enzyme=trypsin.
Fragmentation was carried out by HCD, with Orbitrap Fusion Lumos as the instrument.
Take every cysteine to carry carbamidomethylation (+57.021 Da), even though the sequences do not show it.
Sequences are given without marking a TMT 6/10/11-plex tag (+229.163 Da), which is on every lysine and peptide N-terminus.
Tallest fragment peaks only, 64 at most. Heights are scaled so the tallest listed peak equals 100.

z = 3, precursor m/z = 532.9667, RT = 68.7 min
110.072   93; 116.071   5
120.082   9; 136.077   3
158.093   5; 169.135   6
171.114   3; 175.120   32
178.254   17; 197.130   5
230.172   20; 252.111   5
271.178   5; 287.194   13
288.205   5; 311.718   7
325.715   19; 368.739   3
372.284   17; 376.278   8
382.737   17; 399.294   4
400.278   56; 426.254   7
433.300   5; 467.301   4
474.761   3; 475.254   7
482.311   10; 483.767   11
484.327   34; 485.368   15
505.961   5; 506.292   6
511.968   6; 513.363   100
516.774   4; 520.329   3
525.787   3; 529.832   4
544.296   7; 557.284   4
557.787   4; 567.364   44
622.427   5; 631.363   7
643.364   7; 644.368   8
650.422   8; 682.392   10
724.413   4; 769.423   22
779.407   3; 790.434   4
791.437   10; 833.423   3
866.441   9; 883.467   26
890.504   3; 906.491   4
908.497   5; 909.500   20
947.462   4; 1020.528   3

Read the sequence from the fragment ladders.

Precursor neutral mass is 1595.878 Da (m/z 532.9667, charge state 3+).

Here is the y series, read from the C-terminus and starting from water plus a proton (19.018):
y1 175.120: +156.102 = R
y2 288.205: +113.085 = L/I
y4 484.327: +196.122 = a gap, perhaps P + V
y5 631.363: +147.036 = M(+15.99)
y7 833.423: +202.060 = a gap, perhaps A + M, or D + S
y8 947.462: +114.039 = N
From the final y ion to the whole peptide (MH+): 649.42 = a stretch of undetermined residues

b series, read from the N-terminus, beginning at a proton (1.007):
b1 287.194: +286.187 = G with the terminal +229.16
b2 400.278: +113.084 = L/I
b3 513.363: +113.085 = L/I
b4 650.422: +137.059 = H

These singly charged ions give only part of the sequence: GLLHN<202.060>M(ox)<196.122>LR. Leu and Ile weigh the same, so both are written L.

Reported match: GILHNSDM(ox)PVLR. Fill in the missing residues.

Gap 202.060 -> SD (202.059)
Gap 196.122 -> PV (196.121)
Total: 1595.866 Da calculated, 1595.878 Da from the precursor.

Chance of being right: 99%
Annotated peaks:
- y1+, 175.12
- y2+, 288.21
- y4+, 484.33
- y5+, 631.36
- y7+, 833.42
- y8+, 947.46
- b1+, 287.19
- b2+, 400.28
- b3+, 513.36
- b4+, 650.42
- b4++, 325.72
- b5++, 382.74
- b6++, 426.25
- b7++, 483.77
- b8++, 557.28
- y1-NH3+, 158.09
- y2-NH3+, 271.18
- y4-NH3+, 467.30
- y5-CH4SO+, 567.36
- y6-CH4SO+, 682.39
- y7-CH4SO+, 769.42
- y8-CH4SO+, 883.47
- y9-CH4SO+, 1020.53
- b7-H2O++, 474.76
- b7-NH3++, 475.25
- a2+, 372.28
- a3+, 485.37
- a4+, 622.43
- internal PV-CO, 169.14
- internal PV, 197.13
- internal HN, 252.11
- immonium H, 110.07
- tag ion, 230.17
- b8++ M+1, 557.79